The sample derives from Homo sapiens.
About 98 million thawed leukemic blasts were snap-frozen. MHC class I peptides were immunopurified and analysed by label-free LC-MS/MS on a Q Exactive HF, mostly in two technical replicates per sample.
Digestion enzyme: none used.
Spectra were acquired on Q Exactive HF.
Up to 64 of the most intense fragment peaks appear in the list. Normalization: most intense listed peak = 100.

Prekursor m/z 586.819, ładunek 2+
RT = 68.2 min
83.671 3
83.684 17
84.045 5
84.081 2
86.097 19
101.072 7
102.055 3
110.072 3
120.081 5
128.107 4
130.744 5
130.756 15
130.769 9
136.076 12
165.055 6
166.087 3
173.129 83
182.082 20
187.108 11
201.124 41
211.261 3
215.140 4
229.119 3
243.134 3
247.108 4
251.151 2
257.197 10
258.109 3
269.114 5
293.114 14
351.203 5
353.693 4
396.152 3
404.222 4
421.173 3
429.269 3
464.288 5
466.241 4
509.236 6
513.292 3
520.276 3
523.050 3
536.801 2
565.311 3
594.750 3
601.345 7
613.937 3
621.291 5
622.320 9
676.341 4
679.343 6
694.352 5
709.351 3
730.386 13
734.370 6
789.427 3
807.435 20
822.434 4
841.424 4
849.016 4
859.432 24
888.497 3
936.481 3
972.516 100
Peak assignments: 84.045 Imm-E-H2O; 84.081 Imm-K-NH3; 86.097 Imm-L/I; 102.055 Imm-E; 110.072 Imm-H; 120.081 Imm-F; 166.087 y1; 173.129 a2; 201.124 b2; 215.140 int IE-CO; 243.134 int IE; 251.151 int HL; 351.203 y3; 396.152 int EEH; 464.288 y4; 509.236 int IEEH; 601.345 y5; 709.351 b6; 730.386 y6; 822.434 b7; 841.424 y7-H2O; 859.432 y7; 972.516 y8
Candidate: TVIEEHLGKF
Match confidence: confident, 99%
Mods: none
Chemical formula: C54H85N13O16
Protein match: Ribosomal protein uL30-like (RPL7L1, Q6DKI1)
Position in protein: 180-189
Measured neutral mass: 1171.623 Da